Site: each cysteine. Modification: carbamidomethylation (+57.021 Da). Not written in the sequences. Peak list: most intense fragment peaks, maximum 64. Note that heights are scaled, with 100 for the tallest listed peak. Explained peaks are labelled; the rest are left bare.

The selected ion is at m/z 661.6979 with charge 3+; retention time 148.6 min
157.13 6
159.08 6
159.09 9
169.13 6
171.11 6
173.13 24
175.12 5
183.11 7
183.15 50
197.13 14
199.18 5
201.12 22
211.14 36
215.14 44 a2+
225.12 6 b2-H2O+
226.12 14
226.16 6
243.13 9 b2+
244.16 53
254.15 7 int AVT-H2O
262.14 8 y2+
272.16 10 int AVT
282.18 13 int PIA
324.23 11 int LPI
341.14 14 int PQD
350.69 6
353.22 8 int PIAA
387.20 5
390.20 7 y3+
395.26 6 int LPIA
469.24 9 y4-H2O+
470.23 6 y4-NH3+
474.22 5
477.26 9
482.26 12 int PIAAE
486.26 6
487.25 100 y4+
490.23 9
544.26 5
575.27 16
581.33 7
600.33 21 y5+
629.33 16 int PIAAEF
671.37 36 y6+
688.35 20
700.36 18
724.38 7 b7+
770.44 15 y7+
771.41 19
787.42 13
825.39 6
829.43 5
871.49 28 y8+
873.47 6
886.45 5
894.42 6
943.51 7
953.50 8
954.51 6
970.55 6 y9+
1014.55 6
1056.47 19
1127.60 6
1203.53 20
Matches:
1. ELPIAAEFAAVTVALPQDK [near certain, 99%]
Mods: none
Chemical formula: C91H147N21O28
Intensity explained: 44%
Bond coverage: 10 of 18
Organism: Cupriavidus metallidurans

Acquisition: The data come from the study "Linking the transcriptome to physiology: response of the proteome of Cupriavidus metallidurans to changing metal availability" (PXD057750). Sampled organism(s): Cupriavidus metallidurans CH34. Conditions of this sample: medium: Tris-buffered mineral salt medium with sodium gluconate. The digestion used trypsin. Run on Orbitrap Exploris 480, fragmented with HCD.